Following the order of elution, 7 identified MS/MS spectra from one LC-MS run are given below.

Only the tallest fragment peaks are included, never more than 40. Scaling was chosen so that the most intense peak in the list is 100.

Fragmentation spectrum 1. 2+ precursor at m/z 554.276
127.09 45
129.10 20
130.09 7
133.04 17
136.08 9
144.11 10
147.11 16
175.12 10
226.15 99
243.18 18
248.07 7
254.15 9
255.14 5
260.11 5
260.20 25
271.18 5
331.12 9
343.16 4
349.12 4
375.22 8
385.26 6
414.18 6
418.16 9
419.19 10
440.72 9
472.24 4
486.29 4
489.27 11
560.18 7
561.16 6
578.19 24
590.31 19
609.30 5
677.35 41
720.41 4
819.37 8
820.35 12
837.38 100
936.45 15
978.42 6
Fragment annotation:
129.10 → y1-H2O
130.09 → y1-NH3
133.04 → imm(C(cam))
144.11 → a1
147.11 → y1
243.18 → a2
248.07 → internal-C[Carbamidomethyl]S
254.15 → b2-NH3
260.11 → internal-VC[Carbamidomethyl]
260.20 → y2
271.18 → b2
331.12 → internal-TND
343.16 → internal-NDL
349.12 → internal-C[Carbamidomethyl]ST
375.22 → y3
414.18 → b3-NH3
418.16 → internal-STND
419.19 → y7^2+
472.24 → y4-NH3
489.27 → y4
590.31 → y5
677.35 → y6
819.37 → y7-H2O
820.35 → y7-NH3
837.38 → y7
936.45 → y8
Best candidate: [Carbamyl]-KVC[Carbamidomethyl]STNDLK
Probability correct: 99%
Intensity explained: 63%

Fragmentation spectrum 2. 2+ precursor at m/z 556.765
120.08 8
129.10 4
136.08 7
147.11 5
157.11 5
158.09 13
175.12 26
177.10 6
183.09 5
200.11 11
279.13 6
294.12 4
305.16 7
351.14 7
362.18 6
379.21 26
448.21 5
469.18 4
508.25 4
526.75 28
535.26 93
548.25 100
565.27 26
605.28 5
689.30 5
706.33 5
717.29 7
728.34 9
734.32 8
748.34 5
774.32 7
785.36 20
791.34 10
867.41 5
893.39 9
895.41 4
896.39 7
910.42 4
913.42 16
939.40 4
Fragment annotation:
120.08 → imm(F)
136.08 → imm(Y)
157.11 → y1-H2O
158.09 → y1-NH3
175.12 → y1
200.11 → b1
305.16 → y2-NH3
362.18 → y3-NH3
379.21 → y3
448.21 → y8-H2O^2+
508.25 → y4
548.25 → b4
565.27 → y5
605.28 → b5
706.33 → a6
717.29 → b6-NH3
728.34 → y6
734.32 → b6
774.32 → b7-NH3
785.36 → y7
791.34 → b7
895.41 → y8-H2O
896.39 → y8-NH3
913.42 → y8
Best candidate: [Carbamyl]-RQGYGEGFR
Probability correct: 99%
Intensity explained: 64%

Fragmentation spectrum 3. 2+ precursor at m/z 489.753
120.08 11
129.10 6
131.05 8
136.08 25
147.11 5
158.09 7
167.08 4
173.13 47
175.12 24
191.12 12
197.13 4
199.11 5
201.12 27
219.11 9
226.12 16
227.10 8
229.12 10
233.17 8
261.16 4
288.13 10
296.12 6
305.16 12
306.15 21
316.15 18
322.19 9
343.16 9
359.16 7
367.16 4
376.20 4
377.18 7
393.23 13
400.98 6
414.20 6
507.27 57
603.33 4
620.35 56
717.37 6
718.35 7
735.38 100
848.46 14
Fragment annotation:
120.08 → imm(F)
131.05 → b1
158.09 → y1-NH3
175.12 → y1
191.12 → internal-AF-CO
201.12 → internal-LD-CO
219.11 → internal-AF
226.12 → b2-H2O
229.12 → internal-LD
305.16 → y2-NH3
322.19 → y2
343.16 → internal-DIN
359.16 → b3
376.20 → y3-NH3
393.23 → y3
414.20 → internal-DINA
507.27 → y4
603.33 → y5-NH3
620.35 → y5
717.37 → y6-H2O
718.35 → y6-NH3
735.38 → y6
848.46 → y7
Best candidate: [Carbamyl]-SLDINAFR
Probability correct: 99%
Intensity explained: 69%

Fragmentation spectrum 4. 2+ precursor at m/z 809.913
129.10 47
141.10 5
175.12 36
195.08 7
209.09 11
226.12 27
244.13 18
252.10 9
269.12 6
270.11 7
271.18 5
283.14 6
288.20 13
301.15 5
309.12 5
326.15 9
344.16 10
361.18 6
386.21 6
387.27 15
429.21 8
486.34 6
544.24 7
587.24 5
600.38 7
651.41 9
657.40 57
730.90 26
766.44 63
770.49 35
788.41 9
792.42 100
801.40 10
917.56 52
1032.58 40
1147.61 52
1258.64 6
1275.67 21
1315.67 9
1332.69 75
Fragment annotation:
175.12 → y1
269.12 → b2-H2O
270.11 → b2-NH3
271.18 → y2-NH3
288.20 → y2
326.15 → b3-H2O
344.16 → b3
387.27 → y3
429.21 → internal-KGQD
486.34 → y4
587.24 → b5
600.38 → y5
657.40 → y6
730.90 → y13^2+
770.49 → y7
801.40 → precursor-NH3^2+
917.56 → y8
1032.58 → y9
1147.61 → y10
1258.64 → y11-NH3
1275.67 → y11
1315.67 → y12-NH3
1332.69 → y12
Best candidate: [Carbamyl]-DKGQDDFLGNVVLR
Probability correct: 99%
Intensity explained: 60%

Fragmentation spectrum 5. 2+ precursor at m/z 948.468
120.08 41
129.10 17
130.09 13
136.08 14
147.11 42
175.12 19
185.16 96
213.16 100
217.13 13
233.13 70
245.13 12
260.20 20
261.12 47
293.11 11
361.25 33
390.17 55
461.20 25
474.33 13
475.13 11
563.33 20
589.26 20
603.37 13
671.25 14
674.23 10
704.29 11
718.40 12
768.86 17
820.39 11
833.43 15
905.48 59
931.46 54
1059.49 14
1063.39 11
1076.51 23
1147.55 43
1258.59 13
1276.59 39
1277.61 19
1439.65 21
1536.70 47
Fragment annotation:
120.08 → imm(F)
129.10 → y1-H2O
130.09 → y1-NH3
136.08 → imm(Y)
147.11 → y1
185.16 → a2
213.16 → b2
217.13 → internal-FP-CO
233.13 → internal-PY-CO
245.13 → internal-FP
260.20 → y2
261.12 → internal-PY
293.11 → internal-YE
361.25 → y3
390.17 → internal-PYE
461.20 → internal-PYEA
474.33 → y4
475.13 → internal-N[Deamidated]DDE
589.26 → internal-PYEAQ
603.37 → y5
704.29 → internal-PYEAQN[Deamidated]
718.40 → y6
768.86 → y13^2+
833.43 → y7
931.46 → b8-NH3
1059.49 → y9-NH3
1076.51 → y9
1147.55 → y10
1258.59 → y11-H2O
1276.59 → y11
1439.65 → y12
1536.70 → y13
Best candidate: VIFPYEAQN[Deamidated]DDELTIK
Probability correct: 90%
Not ruled out: VIFPYEAQ[Deamidated]NDDELTIK, 10%
Same sequence; the site is what is uncertain.
Intensity explained: 86%

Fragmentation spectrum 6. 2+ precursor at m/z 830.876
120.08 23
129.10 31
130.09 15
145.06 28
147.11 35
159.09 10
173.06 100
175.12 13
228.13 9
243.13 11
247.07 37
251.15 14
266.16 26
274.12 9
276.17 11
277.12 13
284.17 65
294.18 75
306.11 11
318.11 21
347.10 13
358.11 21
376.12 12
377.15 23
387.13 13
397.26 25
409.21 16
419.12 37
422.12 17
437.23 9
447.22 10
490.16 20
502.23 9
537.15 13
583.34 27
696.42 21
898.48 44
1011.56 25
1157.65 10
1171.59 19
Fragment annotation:
129.10 → y1-H2O
130.09 → y1-NH3
145.06 → a1
147.11 → y1
159.09 → imm(W)
173.06 → b1
247.07 → internal-MD
251.15 → internal-LH
266.16 → y2-H2O
274.12 → internal-C[Carbamidomethyl]L
284.17 → y2
318.11 → internal-MDA
347.10 → internal-DAC[Carbamidomethyl]
397.26 → y3
419.12 → b3
437.23 → internal-WLH
490.16 → b4
502.23 → internal-SDIW
583.34 → y4
696.42 → y5
898.48 → y7
1011.56 → y8
1171.59 → y9
Best candidate: [Carbamyl]-EMDAC[Carbamidomethyl]LSDIWLHK
Probability correct: 99%
Intensity explained: 68%

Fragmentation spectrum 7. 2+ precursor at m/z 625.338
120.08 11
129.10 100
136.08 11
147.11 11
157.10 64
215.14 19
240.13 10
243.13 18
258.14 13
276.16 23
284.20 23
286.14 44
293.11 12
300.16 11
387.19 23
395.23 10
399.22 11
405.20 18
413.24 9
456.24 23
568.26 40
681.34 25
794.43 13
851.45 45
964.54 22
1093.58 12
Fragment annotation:
129.10 → a1
136.08 → imm(Y)
147.11 → y1
157.10 → b1
215.14 → internal-EL-CO
243.13 → internal-EL
258.14 → a2
276.16 → y2
284.20 → internal-LGL
286.14 → b2
293.11 → internal-YE
300.16 → internal-ELG
387.19 → y3-H2O
399.22 → b3
405.20 → y3
413.24 → internal-ELGL
456.24 → b4
568.26 → y4
681.34 → y5
794.43 → y6
851.45 → y7
964.54 → y8
1093.58 → y9
Best candidate: [Carbamyl]-IELGLLYEEK
Probability correct: 99%
Intensity explained: 95%

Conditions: The sample analysed here came from Homo sapiens. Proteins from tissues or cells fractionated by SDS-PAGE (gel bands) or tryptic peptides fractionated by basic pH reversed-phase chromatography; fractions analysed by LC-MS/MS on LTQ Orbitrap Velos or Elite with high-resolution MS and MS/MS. Experimental condition: clinical group: histologically normal; time: adult; material: CD4+ T cells; extract: basic reversed-phase peptide fractionation; method: basic reversed-phase fractionation, LTQ Orbitrap Elite; fraction: 09. Proteins were cut into peptides with trypsin. MS2 fragmentation method: HCD.